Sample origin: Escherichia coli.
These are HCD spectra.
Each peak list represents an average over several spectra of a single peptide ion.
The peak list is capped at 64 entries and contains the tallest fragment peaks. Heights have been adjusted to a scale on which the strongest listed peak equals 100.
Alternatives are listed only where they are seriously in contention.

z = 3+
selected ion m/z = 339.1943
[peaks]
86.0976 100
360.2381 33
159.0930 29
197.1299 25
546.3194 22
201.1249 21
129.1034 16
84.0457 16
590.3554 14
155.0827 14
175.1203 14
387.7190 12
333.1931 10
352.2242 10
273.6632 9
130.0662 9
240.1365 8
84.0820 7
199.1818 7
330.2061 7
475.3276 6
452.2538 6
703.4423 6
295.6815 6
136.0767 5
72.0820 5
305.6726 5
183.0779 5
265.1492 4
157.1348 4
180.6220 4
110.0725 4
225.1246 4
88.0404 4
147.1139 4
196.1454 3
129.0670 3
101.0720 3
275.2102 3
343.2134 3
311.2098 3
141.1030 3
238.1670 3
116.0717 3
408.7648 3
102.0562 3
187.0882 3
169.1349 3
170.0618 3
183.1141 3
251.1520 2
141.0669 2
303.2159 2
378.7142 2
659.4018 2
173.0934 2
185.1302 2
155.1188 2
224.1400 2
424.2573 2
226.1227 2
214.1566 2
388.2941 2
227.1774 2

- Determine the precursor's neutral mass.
  The expression (m/z − 1.00728) × 3 evaluates to 1014.561 Da.

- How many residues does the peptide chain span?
  Number of residues: 8.

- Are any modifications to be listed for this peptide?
  No, none to report.

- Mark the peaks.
  - imm L/I, 86.0976
- y3, 360.2381
- imm W, 159.0930
- y4, 546.3194
- imm Q-NH3, 84.0457
- y1, 175.1203
- y6++, 387.7190
- precursor-H2O+++, 333.1931
- y4++, 273.6632
- imm K-NH3, 84.0820
- y5++, 330.2061
- b4-H2O, 452.2538
- y4-NH3++, 265.1492
- y3++, 180.6220
- b2-NH3, 225.1246
- imm D, 88.0404
- a1, 101.0720
- y3-NH3, 343.2134
- y2, 303.2159
- y6-H2O++, 378.7142
- y5, 659.4018
- b2-H2O, 224.1400
- a2, 214.1566

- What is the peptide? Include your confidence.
  * QLDLWGKR: near certain

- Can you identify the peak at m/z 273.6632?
  For m/z 273.6632, the assignment is y4++: the last 4 residues (WGKR), charge 2+.